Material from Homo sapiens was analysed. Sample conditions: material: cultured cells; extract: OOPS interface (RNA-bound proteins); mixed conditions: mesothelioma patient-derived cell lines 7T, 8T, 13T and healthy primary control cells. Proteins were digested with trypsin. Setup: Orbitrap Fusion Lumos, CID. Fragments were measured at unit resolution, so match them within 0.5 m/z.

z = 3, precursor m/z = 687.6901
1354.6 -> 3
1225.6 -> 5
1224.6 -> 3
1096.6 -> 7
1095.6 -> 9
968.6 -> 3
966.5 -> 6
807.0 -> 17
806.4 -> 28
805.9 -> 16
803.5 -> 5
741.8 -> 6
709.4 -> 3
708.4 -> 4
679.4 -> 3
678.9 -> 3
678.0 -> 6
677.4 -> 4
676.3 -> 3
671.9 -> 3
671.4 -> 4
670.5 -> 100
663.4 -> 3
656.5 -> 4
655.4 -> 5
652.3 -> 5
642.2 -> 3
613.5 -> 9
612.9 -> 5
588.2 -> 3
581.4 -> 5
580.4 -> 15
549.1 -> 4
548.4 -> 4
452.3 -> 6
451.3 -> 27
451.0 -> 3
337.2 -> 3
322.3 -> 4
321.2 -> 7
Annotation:
451.3 → y1 +K[TMTpro]
580.4 → y2 +E
708.4 → y3 +Q
803.5 → b4
1224.6 → b7 +YEE
612.9 → b7++
677.4 → b8++ +E
805.9 → b10++ +QE
1095.6 → y6 or b6
452.3 → y1 M+1
581.4 → y2 M+1
Sequence: [TMTpro]-IQQEYEEEQEK[TMTpro]
Match confidence: very strong, 99%
Not ruled out: nothing close
Mods: a TMTpro tag on the N-terminus and a TMTpro tag on K11 | Chemical formula: C77[13C]14H143N17[15N]4O32 | Monoisotopic mass: 2060.0559 Da | Protein: Centrosome and spindle pole-associated protein 1 (CSPP1, Q1MSJ5) | Location: 810-820 | Organism: Homo sapiens | Order not fixed by the main ion series: I1-E4, Y5-E7